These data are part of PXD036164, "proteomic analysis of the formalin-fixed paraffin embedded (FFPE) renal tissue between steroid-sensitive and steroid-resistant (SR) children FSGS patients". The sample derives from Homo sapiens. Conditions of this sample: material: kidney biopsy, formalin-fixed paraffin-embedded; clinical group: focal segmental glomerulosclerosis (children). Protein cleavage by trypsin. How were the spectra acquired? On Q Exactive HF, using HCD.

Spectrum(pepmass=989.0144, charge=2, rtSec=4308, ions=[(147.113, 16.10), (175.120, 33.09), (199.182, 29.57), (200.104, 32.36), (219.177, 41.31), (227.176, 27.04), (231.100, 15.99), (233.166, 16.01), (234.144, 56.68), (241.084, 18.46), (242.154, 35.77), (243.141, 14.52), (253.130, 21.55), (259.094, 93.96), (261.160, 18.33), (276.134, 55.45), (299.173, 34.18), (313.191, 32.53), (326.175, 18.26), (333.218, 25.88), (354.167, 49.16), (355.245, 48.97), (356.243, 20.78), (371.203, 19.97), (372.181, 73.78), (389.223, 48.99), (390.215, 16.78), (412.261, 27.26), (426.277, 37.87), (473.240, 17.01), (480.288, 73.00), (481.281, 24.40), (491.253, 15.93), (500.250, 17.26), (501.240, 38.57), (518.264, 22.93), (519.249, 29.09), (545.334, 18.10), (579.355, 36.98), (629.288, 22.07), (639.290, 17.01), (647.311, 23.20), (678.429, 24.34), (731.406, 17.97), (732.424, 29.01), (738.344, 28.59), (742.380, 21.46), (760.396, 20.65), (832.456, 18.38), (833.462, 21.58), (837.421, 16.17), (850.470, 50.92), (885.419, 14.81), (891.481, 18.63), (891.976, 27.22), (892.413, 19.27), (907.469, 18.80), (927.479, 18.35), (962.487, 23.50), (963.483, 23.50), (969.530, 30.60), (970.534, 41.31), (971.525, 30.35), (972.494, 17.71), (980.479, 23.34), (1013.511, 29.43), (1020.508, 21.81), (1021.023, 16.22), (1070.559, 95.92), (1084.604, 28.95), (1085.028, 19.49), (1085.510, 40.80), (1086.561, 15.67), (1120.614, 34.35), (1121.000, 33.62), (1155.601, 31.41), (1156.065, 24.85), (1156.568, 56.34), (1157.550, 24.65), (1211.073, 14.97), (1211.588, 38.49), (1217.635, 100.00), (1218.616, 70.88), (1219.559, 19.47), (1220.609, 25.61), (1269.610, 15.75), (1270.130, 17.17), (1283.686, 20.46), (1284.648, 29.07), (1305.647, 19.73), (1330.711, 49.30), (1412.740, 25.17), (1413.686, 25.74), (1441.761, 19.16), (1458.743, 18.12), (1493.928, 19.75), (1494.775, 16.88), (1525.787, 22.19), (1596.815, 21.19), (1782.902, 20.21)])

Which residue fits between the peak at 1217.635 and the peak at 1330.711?
The residue mass of leucine or isoleucine (L/I) is 113.084, which matches the gap of 113.076.

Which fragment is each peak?
- 147.113: y1 +K
- 234.144: y2 +S
- 333.218: y3 +V
- 480.288: y4 +F
- 579.355: y5 +V
- 678.429: y6 +V
- 850.470: y8 +GD
- 1070.559: y10 +GY
- 1217.635: y11 +F
- 1330.711: y12 +L
- 1458.743: y13 +Q
- 259.094: b2 +EE
- 372.181: b3 +L
- 519.249: b4 +F
- 647.311: b5 +Q
- 760.396: b6 +L
- 907.469: b7 +F
- 832.456: y8-H2O
- 833.462: y8-NH3
- 1441.761: y13-NH3
- 241.084: b2-H2O
- 354.167: b3-H2O
- 501.240: b4-H2O
- 629.288: b5-H2O
- 742.380: b6-H2O
- 231.100: a2
- 491.253: a4
- 980.479: precursor-NH3++
- 389.223: internal LFQ
- 518.264: internal ELFQ

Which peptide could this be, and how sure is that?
{"EELFQLFGYGDVVFVSK": "almost certain"}

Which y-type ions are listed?
y1, y2, y3, y4, y5, y6, y8, y10, y11, y12 and y13.

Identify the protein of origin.
Ketohexokinase (KHK, P50053), residues 177 to 193.

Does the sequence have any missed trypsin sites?
The peptide contains none.

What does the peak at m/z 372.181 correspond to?
The signal at m/z 372.181 is annotated b3: the first 3 residues (EEL), charge 1+.